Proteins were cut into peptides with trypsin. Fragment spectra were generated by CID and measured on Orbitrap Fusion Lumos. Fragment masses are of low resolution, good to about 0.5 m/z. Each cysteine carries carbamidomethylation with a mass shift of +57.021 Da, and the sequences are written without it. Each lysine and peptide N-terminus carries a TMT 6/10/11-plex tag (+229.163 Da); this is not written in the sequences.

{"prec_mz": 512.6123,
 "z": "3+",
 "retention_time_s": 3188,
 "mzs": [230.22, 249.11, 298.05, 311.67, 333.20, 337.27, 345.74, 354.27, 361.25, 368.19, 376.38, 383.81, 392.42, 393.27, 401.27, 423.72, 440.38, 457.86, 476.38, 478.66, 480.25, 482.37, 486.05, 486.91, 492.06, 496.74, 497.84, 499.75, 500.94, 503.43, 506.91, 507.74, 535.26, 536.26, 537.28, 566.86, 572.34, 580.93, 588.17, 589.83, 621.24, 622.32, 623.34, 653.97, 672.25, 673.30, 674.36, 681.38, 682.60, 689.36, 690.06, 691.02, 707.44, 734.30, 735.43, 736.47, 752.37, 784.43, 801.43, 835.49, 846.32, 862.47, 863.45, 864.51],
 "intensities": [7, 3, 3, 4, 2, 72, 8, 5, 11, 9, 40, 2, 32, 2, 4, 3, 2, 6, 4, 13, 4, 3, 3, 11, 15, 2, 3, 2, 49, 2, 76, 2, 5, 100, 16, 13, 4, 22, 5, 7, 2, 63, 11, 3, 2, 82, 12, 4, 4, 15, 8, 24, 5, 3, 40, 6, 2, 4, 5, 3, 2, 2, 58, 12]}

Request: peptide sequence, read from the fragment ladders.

Taking the precursor at m/z 512.6123 with its charge of 3+, we get a neutral mass of 1534.815 Da.

y series | from C-terminus | start H2O + H+ (19.018):
y1 376.38: +357.36 = K(+229.16)
y2 536.26: +159.88 = C(+57.02)
y3 673.30: +137.04 = H
y4 801.43: +128.13 = Q
From the last y ion to the intact peptide (MH+): 734.39 = a gap (residues unknown)

In the b series, reading runs from the N-terminus and begins at a proton (1.007):
b1 361.25: +360.24 = M with the terminal +229.16
b3 622.32: +261.07 = perhaps C(+57.02) + T, or F + N, or M(+15.99) + N (order unknown)
b4 735.43: +113.11 = L/I
b5 863.45: +128.02 = Q
From the last b ion to the whole peptide (MH+ - H2O): 654.36 = a gap (residues unknown)

Together the steps give M<gap 261.07>LQHCK, with each open stretch written as its mass. L is written for L/I.

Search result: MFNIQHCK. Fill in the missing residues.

261.07 Da is FN, whose residues add up to 261.111.
Calculated mass 1534.815 Da; observed 1534.815 Da.

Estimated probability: 0.99
Assignments: [(333.20, "a1"), (337.27, "y3(2+)"), (361.25, "b1"), (368.19, "b4(2+)"), (376.38, "y1"), (401.27, "y4(2+)"), (457.86, "y5(2+)"), (480.25, "a2"), (492.06, "b6-18(2+) or b6-17(2+)"), (500.94, "b6(2+)"), (506.91, "parent-18(3+)"), (536.26, "y2"), (537.28, "y2 isotope"), (580.93, "b7(2+)"), (622.32, "b3"), (623.34, "b3 isotope"), (673.30, "y3"), (674.36, "y3 isotope"), (735.43, "b4"), (736.47, "b4 isotope"), (784.43, "y4-17"), (801.43, "y4"), (863.45, "b5"), (864.51, "b5 isotope")]